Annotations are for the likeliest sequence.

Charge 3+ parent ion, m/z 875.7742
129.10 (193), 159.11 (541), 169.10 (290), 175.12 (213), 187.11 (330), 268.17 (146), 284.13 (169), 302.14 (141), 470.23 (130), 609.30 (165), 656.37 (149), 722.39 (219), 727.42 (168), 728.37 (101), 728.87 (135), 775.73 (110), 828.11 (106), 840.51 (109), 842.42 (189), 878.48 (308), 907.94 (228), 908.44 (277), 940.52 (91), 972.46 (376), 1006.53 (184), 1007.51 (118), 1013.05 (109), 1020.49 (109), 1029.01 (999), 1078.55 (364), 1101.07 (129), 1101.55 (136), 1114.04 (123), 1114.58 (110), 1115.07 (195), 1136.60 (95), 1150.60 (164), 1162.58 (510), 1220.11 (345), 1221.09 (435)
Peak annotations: a2 159.11 | b2-H2O 169.10 | y1 175.12 | b2 187.11 | internal-PAV 268.17 | b3-H2O 284.13 | b3 302.14 | b5 470.23 | y5 609.30 | y6 722.39 | y13^2 728.37 | y15^2 842.42 | y8 878.48 | y16^2 907.94 | y16^2 isotope 908.44 | y17^2 972.46 | y9 1006.53 | y18-NH3^2 1020.49 | y18^2 1029.01 | y19^2 1078.55 | y20^2 1114.04 | y21^2 1162.58 | y22^2 1220.11
Matches: {"SVDPAVLEMIDVAQEQGVITAFDR + a sodium ion in place of a proton (+21.982 Da) (site open)": "90%"}
Measured neutral mass: 2624.301 Da

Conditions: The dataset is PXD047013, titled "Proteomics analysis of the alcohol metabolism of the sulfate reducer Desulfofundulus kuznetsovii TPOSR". Biological source: Desulfofundulus sp. TPOSR. Cleavage enzyme: trypsin. Instrument: Orbitrap Exploris 480; fragmentation: HCD.